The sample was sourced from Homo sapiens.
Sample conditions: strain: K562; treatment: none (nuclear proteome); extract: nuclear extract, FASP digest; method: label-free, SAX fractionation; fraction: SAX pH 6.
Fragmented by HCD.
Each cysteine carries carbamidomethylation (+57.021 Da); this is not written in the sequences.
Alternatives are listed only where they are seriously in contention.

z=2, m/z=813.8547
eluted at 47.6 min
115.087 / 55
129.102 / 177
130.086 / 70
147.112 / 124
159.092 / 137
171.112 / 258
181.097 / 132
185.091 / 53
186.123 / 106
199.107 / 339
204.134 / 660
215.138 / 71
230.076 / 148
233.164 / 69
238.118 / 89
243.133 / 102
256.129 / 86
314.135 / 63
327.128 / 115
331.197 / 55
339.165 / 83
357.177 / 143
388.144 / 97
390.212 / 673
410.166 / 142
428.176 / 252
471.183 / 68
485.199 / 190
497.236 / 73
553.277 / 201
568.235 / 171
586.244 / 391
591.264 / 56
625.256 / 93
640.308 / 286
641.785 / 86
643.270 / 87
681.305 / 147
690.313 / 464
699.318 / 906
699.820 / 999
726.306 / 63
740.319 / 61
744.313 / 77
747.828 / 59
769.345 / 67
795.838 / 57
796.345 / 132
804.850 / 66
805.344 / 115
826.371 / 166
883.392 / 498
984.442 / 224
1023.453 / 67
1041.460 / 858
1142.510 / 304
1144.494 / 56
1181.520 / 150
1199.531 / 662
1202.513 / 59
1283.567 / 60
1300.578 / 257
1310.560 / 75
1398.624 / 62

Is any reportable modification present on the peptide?
No modifications to list.

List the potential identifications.
GGDPTGTGTGGESYWGK
Conf.: confident

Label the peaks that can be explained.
{"699.820": "y14^2 iso1", "699.318": "y14^2", "1041.460": "y10", "390.212": "y3", "1199.531": "y12", "204.134": "y2", "883.392": "y8", "690.313": "y14-H2O^2", "586.244": "b7", "199.107": "int. PT", "1142.510": "y11", "640.308": "y5", "171.112": "int. PT-CO", "1300.578": "y13", "428.176": "b5", "984.442": "y9", "553.277": "y4", "485.199": "b6", "129.102": "y1-H2O", "568.235": "b7-H2O", "826.371": "y7", "1181.520": "y12-H2O", "230.076": "b3", "357.177": "int. PTGT", "410.166": "b5-H2O", "159.092": "imm W", "181.097": "int. PT-H2O", "147.112": "y1", "327.128": "b4", "805.344": "precursor-NH3^2", "186.123": "y2-H2O", "625.256": "b8-H2O", "238.118": "int. PTG-H2O", "643.270": "b8", "641.785": "y13-H2O^2", "256.129": "int. PTG", "744.313": "b9", "130.086": "y1-NH3", "1023.453": "y10-H2O", "769.345": "y6", "804.850": "precursor-H2O^2", "314.135": "int. DPT", "726.306": "b9-H2O", "747.828": "y15-H2O^2", "591.264": "y12-H2O^2"}

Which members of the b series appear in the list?
b3, b4, b5, b6, b7, b8 and b9.

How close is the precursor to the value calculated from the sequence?
The calculated m/z is 813.8552, so the error is -0.6 ppm.

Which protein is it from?
RING-type E3 ubiquitin-protein ligase PPIL2 (PPIL2, Q13356), residues 332 to 348.

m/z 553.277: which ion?
m/z 553.277 is y4: the last 4 residues (YWGK), charge 1+.